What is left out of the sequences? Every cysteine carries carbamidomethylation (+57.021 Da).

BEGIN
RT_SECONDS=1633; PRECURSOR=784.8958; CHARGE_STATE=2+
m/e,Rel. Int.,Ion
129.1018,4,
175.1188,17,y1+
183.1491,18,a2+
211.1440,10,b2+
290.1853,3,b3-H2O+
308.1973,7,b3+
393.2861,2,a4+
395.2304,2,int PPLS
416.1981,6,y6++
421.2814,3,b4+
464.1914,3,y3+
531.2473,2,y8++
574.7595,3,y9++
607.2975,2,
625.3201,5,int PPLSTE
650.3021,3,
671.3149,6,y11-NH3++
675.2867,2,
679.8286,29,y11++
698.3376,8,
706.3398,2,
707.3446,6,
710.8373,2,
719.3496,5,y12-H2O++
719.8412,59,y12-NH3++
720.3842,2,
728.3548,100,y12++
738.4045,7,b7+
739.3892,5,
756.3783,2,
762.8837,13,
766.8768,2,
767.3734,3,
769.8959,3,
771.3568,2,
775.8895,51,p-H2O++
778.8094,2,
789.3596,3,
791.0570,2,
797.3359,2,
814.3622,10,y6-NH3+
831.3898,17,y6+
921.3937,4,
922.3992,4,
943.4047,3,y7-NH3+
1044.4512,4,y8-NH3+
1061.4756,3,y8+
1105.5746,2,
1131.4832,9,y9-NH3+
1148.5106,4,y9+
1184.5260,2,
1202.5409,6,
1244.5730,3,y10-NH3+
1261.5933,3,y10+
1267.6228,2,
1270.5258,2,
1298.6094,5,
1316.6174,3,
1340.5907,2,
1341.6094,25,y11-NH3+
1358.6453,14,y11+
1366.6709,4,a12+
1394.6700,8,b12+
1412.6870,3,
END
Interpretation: LPPLSTEPNRCER 99%
Modifications: only the fixed ones
Molecular formula: C65H109N21O22S
Theoretical neutral mass: 1567.7777 Da
Error: -0.4 ppm
Share of listed intensity explained: 81%
Protein: Thylakoid lumenal 17.4 kDa protein (KIW84_052352, A0A9D4WPU8)
Location: 87-99
Protein's organism: Pisum sativum
Observed mass: 1567.777 Da

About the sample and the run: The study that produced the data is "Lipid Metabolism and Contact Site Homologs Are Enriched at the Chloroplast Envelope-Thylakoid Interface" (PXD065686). Source species: Lathyrus oleraceus. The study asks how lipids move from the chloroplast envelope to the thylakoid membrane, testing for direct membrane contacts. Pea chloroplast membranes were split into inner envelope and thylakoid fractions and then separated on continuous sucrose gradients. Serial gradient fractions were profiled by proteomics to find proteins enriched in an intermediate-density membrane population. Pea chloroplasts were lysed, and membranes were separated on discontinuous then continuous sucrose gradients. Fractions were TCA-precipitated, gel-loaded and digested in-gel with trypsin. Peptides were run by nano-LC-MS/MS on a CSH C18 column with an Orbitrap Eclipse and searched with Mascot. Sample conditions: material: chloroplast membrane fraction; extract: sucrose gradient membrane fraction, in-gel tryptic digest. The enzyme used for digestion was trypsin. Source instrument: Orbitrap Eclipse.